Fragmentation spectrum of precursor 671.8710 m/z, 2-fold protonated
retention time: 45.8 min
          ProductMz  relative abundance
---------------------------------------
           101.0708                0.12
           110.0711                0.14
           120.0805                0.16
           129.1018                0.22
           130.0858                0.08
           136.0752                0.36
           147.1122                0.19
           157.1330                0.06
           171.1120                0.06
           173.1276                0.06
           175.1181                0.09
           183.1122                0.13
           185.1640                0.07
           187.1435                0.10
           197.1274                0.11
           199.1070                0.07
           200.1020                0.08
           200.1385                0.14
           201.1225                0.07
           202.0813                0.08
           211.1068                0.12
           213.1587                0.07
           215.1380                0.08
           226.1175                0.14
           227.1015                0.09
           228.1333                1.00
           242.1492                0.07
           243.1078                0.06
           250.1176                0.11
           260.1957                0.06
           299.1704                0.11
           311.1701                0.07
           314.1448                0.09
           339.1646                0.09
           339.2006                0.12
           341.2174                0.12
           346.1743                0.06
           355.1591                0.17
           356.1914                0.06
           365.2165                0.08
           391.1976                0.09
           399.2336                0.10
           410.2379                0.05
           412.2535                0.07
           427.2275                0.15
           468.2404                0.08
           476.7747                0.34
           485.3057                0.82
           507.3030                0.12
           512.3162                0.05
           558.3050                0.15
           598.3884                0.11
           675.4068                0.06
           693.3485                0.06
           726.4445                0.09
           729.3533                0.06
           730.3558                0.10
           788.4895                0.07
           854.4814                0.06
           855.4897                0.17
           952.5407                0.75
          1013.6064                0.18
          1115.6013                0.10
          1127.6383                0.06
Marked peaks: 147.1122: y(1) +K, 260.1957: y(2) +L, 485.3057: y(5) +PGA, 598.3884: y(6) +I, 726.4445: y(7) +Q, 855.4897: y(8) +E, 952.5407: y(9) +P, 476.7747: y(9)^2, 1115.6013: y(10) +Y, 558.3050: y(10)^2, 228.1333: b(2) +LN, 391.1976: b(3) +Y, 129.1018: y(1)-H2O, 130.0858: y(1)-NH3, 211.1068: b(2)-NH3, 200.1385: a(2), 199.1070: internal-PE-CO, 226.1175: internal-PGA, 227.1015: internal-PE, 242.1492: internal-QI, 339.2006: internal-QIP, 355.1591: internal-PEQ, 468.2404: internal-PEQI, 101.0708: Q immonium, 136.0752: Y immonium
Hits:
1. LNYPEQIPGALK (99%)
Elemental formula: C62H99N15O18
Mass error: -1.3 ppm
Bonds covered: 8 of 11
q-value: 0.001
Termini: one end was not made by the enzyme
Order taken from the database: L1-N2, P8-A10

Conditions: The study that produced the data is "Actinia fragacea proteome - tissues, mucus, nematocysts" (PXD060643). This sample is of Actinia fragacea origin. Experimental condition: extract: SDT buffer protein extract, trypsin digest. Protein cleavage by trypsin. Mass spectrometer: Q Exactive HF. Fragmentation method: HCD.